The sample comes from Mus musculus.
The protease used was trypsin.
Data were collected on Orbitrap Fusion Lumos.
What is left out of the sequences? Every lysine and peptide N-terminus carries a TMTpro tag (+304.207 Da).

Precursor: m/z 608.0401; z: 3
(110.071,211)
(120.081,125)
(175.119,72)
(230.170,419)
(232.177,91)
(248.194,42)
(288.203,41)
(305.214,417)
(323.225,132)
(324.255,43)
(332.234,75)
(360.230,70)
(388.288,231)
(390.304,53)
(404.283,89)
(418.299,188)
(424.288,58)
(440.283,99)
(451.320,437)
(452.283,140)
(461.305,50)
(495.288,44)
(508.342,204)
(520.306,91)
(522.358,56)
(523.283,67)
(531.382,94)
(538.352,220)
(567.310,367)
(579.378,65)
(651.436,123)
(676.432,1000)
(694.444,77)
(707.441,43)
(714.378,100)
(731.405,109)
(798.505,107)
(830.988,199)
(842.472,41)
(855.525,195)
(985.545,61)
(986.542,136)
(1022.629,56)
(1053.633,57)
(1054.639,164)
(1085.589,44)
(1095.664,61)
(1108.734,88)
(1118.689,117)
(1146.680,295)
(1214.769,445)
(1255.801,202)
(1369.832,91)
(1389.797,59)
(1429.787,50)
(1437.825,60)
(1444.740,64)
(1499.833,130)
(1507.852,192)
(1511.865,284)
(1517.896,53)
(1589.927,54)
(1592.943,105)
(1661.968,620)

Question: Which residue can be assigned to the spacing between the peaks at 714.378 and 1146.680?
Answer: Taking the difference yields 432.302, in agreement with lysine (K) with a TMTpro tag, residue mass 432.302.

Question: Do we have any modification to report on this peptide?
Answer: No.

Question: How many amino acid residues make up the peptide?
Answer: Number of residues: 7.

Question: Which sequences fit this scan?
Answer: FDFKPQK
P(correct): 0.99
Alternatives: none close

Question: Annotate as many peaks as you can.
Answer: 451.320 = y1 | 579.378 = y2 | 676.432 = y3 | 1108.734 = y4 | 1255.801 = y5 | 452.283 = b1 | 567.310 = b2 | 714.378 = b3 | 1146.680 = b4 | 424.288 = a1 | 1118.689 = a4 | 120.081 = immonium F | 305.214 = whole tag

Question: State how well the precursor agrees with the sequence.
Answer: The computed m/z is 608.0396; the error is therefore +0.8 ppm.